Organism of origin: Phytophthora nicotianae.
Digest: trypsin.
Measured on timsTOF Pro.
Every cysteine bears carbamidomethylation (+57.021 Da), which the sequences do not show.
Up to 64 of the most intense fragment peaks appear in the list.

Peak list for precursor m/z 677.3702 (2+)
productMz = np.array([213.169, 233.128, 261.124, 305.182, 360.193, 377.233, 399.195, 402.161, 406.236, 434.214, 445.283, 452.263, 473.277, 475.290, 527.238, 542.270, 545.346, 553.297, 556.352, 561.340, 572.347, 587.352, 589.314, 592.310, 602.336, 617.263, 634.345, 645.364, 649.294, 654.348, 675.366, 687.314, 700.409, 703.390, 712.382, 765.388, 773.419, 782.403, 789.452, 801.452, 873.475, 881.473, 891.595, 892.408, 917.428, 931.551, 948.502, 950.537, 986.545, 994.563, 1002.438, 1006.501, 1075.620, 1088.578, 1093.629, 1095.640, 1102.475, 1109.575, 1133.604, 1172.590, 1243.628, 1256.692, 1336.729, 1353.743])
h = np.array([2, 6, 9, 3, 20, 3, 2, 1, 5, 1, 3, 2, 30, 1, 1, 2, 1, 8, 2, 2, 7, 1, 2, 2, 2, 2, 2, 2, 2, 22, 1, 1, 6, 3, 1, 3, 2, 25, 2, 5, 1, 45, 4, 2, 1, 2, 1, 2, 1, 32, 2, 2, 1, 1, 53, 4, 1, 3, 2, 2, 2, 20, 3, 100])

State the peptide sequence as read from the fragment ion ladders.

Precursor neutral mass is 1352.726 Da (m/z 677.3702, charge state 2+).

y series, reading in from the C-terminus, initial value water plus a proton (19.018):
y(n) 305.182: +286.164 = a gap (residues unknown)
y(n) 406.236: +101.054 = T
y(n) 553.297: +147.061 = F
y(n) 654.348: +101.051 = T
y(n) 782.403: +128.055 = Q
y(n) 881.473: +99.070 = V
y(n) 994.563: +113.090 = L/I
y(n) 1093.629: +99.066 = V
y(n) 1256.692: +163.063 = Y
Spacing between the final y ion and MH+: 97.04 = P

b-ion series, N-terminus onward, starting at 1.007 (a proton):
b2 261.124: +260.117 = a gap consistent with L/I + M(+15.99), or P + Y
b3 360.193: +99.069 = V
b4 473.277: +113.084 = L/I
b5 572.347: +99.070 = V
b6 700.409: +128.062 = Q
b7 801.452: +101.043 = T

These singly charged ions give only part of the sequence: PYVLVQTFT{286.164}. Mass does not tell L from I, so L stands for either.

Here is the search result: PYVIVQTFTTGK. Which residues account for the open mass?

The gap of 286.164 is TGK, calculated 286.164.
Its calculated mass is 1352.734 Da, and the precursor gives 1352.726.

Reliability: very strong, 99%
Fragment annotation:
- 233.128: a2
- 261.124: b2
- 305.182: y3
- 360.193: b3
- 406.236: y4
- 445.283: a4
- 473.277: b4
- 475.290: YVIV internal
- 553.297: y5
- 572.347: b5
- 654.348: y6
- 700.409: b6
- 765.388: y7-NH3
- 782.403: y7
- 801.452: b7
- 881.473: y8
- 994.563: y9
- 1075.620: y10-H2O
- 1093.629: y10
- 1133.604: b10-NH3
- 1256.692: y11
- 1353.743: prec